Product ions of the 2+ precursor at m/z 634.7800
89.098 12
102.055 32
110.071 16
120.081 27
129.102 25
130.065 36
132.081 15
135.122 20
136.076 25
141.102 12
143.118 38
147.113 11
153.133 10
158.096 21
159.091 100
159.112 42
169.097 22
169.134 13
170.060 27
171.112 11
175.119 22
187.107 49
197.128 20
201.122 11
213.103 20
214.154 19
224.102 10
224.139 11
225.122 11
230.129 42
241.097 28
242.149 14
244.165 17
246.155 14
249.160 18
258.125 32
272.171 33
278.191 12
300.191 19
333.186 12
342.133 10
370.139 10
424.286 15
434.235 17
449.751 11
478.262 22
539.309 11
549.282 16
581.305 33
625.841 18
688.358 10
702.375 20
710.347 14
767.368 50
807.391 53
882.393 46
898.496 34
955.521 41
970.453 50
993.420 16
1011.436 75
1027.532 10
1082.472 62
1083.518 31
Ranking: {"WAEDGEFTSAR": "99%"}
Modifications: none
Calculated monoisotopic mass: 1267.5469 Da
From protein: PALM2-AKAP2 fusion protein (PALM2AKAP2, Q9Y2D5)
Observed mass: 1267.545 Da
Fragment ions: Imm-E at 102.055 | Imm-F at 120.081 | Imm-W at 159.091 | y1 at 175.119 | a2 at 230.129 | y2 at 246.155 | b2 at 258.125 | y3 at 333.186 | y4 at 434.235 | y5 at 581.305 | y6 at 710.347 | y7 at 767.368 | y8 at 882.393 | y9-H2O at 993.420 | y9 at 1011.436 | y10 at 1082.472

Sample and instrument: The sample was sourced from Homo sapiens. Conditions of this sample: run type: fraction series; material: primary fibroblasts, quiescent; genotype: mixed 1:1: Atg5 knockout and wild type with vector; method: SILAC 13C6 Arg/Lys heavy (wild type) vs light (Atg5-/-), high-pH fractionation, Q Exactive; silac mix: heavy wild type plus vector, light Atg5-/-; fraction: fraction 2. Which fragmentation method? HCD.